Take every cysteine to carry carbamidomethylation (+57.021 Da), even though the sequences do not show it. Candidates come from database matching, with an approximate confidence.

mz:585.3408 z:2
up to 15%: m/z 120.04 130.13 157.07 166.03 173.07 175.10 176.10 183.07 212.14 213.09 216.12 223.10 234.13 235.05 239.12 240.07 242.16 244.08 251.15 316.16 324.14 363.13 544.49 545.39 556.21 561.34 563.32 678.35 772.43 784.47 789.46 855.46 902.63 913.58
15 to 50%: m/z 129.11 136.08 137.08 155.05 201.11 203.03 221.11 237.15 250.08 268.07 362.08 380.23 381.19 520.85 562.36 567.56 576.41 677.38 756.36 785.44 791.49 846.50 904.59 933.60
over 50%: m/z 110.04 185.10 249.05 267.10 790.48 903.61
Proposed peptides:
1) EHLLDQLK[Label:13C(6)15N(2)]R[Label:13C(6)15N(4)] - 0.99
Mass error: -1.1 ppm
From protein: Kinesin-like protein KIF11 (KIF11, P52732)
Position in protein: 945-953
Protein's organism: Homo sapiens
Neutral mass: 1168.667 Da
Assigned peaks:
185.10  y1
562.36  y4
677.38  y5
790.48  y6
903.61  y7
520.85  y8(2+)
267.10  b2
380.23  b3
772.43  y6-H2O
249.05  b2-H2O
362.08  b3-H2O
239.12  a2
576.41  parent-H2O(2+)
110.04  immonium H
363.13  b3-H2O 13C
563.32  y4 13C
678.35  y5 13C
791.49  y6 13C
904.59  y7 13C

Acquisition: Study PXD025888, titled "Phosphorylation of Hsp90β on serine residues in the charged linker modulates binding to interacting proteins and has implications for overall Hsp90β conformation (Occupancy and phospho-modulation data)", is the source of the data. Origin (species): Homo sapiens. Spectra were acquired on Orbitrap Fusion. MS2 resolution: low (0.5 m/z tolerance).